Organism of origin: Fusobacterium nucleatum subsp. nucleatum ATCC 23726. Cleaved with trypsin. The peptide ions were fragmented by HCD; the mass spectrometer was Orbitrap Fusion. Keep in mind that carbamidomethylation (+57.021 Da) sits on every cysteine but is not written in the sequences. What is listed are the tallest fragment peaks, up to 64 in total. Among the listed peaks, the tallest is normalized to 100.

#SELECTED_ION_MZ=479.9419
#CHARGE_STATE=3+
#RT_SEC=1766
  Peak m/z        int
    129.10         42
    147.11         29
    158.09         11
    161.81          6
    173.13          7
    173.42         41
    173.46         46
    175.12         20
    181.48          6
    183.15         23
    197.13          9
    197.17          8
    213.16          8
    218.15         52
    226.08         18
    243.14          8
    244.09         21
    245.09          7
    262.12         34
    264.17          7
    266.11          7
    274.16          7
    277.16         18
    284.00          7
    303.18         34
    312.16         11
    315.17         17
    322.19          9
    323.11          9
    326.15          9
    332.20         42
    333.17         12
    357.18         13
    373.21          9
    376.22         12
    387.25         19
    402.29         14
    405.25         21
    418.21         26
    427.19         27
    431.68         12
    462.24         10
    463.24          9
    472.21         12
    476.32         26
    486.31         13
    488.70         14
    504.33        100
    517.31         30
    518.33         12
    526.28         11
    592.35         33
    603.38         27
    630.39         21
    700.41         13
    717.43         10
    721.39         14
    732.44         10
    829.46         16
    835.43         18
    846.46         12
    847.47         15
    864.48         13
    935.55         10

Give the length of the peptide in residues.
Residues: 12.

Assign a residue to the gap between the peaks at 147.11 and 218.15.
The residue matching the gap of 71.04 is alanine (A), residue mass 71.04.

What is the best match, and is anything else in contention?
KYLVVNEIFNAK
Match confidence: 99%
Next best: none in contention

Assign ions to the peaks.
504.33 = b4; 218.15 = y2; 332.20 = y3; 129.10 = y1-H2O; 592.35 = y5; 147.11 = y1; 603.38 = b5; 476.32 = a4; 405.25 = b3; 387.25 = b3-H2O; 835.43 = y7; 315.17 = y3-NH3; 829.46 = b7-NH3; 721.39 = y6; 700.41 = b6-NH3; 486.31 = b4-H2O; 357.18 = int. NEI; 846.46 = b7; 376.22 = int. YLV; 717.43 = b6; 462.24 = y4-NH3; 274.16 = b2-H2O; 264.17 = a2